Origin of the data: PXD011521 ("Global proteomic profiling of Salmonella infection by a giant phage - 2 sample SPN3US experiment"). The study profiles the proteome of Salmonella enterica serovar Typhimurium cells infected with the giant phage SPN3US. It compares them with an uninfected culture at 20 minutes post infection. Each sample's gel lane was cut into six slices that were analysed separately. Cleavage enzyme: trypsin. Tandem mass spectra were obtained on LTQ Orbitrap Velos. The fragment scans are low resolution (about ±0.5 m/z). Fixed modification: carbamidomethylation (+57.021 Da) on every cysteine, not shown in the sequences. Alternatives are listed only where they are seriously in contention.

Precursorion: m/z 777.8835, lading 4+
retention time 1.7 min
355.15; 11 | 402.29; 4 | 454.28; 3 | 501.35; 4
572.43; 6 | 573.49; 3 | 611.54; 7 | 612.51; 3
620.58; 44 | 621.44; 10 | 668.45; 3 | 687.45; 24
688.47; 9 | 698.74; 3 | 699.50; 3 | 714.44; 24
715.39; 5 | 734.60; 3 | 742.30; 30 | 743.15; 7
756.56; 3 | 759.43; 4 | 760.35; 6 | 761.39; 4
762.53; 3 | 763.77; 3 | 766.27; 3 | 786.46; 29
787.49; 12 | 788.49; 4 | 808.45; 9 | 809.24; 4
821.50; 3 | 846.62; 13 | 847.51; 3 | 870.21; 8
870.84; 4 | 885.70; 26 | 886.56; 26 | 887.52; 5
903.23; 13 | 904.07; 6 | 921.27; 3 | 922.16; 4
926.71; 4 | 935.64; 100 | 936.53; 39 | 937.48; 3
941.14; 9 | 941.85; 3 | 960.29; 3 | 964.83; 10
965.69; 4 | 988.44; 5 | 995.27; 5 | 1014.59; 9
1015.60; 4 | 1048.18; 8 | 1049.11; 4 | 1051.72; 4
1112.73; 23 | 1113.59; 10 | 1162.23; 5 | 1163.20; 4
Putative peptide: VDTIEDHIMHSEYAEVPQEVVDAVLAAK, probability 90%
PTMs: none; Theoretical neutral mass: 3107.5121 Da; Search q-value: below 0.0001
Fragment matches:
- 402.29: y4
- 501.35: y5
- 572.43: y6
- 620.58: y12^2+
- 687.45: y7
- 688.47: y7 isotope
- 734.60: y14^2+
- 742.30: b19^3+
- 786.46: y8
- 787.49: y8 isotope
- 808.45: b21^3+
- 821.50: b14^2+
- 846.62: b22^3+
- 885.70: y9
- 903.23: b24^3+
- 935.64: b16^2+
- 941.14: b25^3+
- 964.83: b26^3+
- 1014.59: y10
- 1015.60: y10 isotope
- 1048.18: b18^2+
- 1112.73: b19^2+
- 1162.23: b20^2+